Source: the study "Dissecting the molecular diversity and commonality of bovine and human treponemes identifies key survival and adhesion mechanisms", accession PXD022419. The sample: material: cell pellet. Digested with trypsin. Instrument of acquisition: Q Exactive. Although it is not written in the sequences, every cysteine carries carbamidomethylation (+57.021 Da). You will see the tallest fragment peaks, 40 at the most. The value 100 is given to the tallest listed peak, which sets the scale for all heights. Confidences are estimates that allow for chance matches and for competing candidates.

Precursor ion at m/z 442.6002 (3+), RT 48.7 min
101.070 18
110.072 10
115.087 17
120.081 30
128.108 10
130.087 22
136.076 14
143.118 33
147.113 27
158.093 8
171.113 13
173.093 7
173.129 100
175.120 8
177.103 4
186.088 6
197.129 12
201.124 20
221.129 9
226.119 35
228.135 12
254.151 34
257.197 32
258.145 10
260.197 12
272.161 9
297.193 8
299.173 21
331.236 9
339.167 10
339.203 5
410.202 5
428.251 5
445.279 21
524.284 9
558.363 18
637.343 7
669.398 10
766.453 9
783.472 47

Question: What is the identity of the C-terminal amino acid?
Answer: K = lysine.

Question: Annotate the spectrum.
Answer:
- 147.113: y1
- 260.197: y2
- 331.236: y3
- 445.279: y4
- 558.363: y5
- 783.472: y7
- 201.124: b2
- 258.145: b3
- 130.087: y1-NH3
- 428.251: y4-NH3
- 669.398: y6-NH3
- 766.453: y7-NH3
- 173.129: a2
- 143.118: GL-CO internal
- 158.093: NA-CO internal
- 171.113: GL internal
- 173.093: TA internal
- 186.088: NA internal
- 226.119: PQ internal
- 228.135: IN internal
- 254.151: GLT-H2O internal
- 272.161: GLT internal
- 299.173: INA internal
- 339.203: PQI internal
- 524.284: PQINA internal
- 101.070: imm(Q)

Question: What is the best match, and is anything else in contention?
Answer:
  TVGLTAPQINALK [firm, 99%]

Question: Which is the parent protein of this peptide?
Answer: S-adenosyl-l-methionine hydroxide adenosyltransferase C-terminal domain-containing protein (HMPREF9195_00383, A0AA87TH62, Treponema medium), residues 352 to 364.

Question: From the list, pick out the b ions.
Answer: b2 and b3.